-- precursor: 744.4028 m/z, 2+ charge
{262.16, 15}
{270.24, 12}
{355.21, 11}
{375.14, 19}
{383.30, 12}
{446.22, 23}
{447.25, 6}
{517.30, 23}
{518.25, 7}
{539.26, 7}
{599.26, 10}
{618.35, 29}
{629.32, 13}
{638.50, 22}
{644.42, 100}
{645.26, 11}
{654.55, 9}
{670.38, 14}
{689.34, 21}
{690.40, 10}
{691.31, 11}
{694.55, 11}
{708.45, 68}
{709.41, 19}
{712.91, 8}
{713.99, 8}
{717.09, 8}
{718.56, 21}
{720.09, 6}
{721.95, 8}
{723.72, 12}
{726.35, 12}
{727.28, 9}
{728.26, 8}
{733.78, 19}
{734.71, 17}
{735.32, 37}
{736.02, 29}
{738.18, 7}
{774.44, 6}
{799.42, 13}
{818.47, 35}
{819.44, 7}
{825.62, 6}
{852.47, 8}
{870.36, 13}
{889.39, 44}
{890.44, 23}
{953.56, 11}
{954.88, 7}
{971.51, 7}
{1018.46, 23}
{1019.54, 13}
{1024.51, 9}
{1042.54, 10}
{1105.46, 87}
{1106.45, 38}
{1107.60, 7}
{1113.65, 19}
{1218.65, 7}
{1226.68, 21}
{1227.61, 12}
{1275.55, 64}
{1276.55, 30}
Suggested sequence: VIGLSEAEATAAIDK
Confidence in the match: 99%
Modified residues: none
Formula: C64H110N16O24
Calculated monoisotopic mass: 1486.7879 Da
Mass error: +2.1 ppm
Matched intensity: 62%
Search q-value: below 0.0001
Measured neutral mass: 1486.791 Da
Marked peaks: [(1105.46, "y11"), (1275.55, "y13"), (889.39, "y9"), (1106.45, "y11 isotope"), (735.32, "parent-H2O++"), (818.47, "y8"), (1276.55, "y13 isotope"), (618.35, "y6"), (517.30, "y5"), (446.22, "y4"), (890.44, "y9 isotope"), (1018.46, "y10"), (638.50, "y13++"), (689.34, "y7"), (1226.68, "b13"), (1113.65, "b12"), (375.14, "y3"), (262.16, "y2"), (670.38, "b7"), (1019.54, "y10 isotope"), (799.42, "b8"), (870.36, "b9"), (1227.61, "b13 isotope"), (270.24, "b3"), (383.30, "b4"), (355.21, "a4"), (690.40, "y7 isotope"), (599.26, "b6"), (1042.54, "b11"), (1024.51, "b11-H2O"), (852.47, "b9-H2O"), (1218.65, "y12"), (819.44, "y8 isotope"), (971.51, "b10"), (518.25, "y5 isotope"), (447.25, "y4 isotope")]

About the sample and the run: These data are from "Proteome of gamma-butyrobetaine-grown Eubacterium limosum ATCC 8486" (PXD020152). Sample species: Eubacterium limosum. Recorded for this sample: strain: ATCC 8486; genome: CP019962.1; material: cells; treatment: gamma-butyrobetaine as growth substrate; dose: 50 mM; medium: defined anaerobic low salt medium. Digestion was done with trypsin. Which instrument? Orbitrap Fusion. MS2 resolution: low (0.5 m/z tolerance).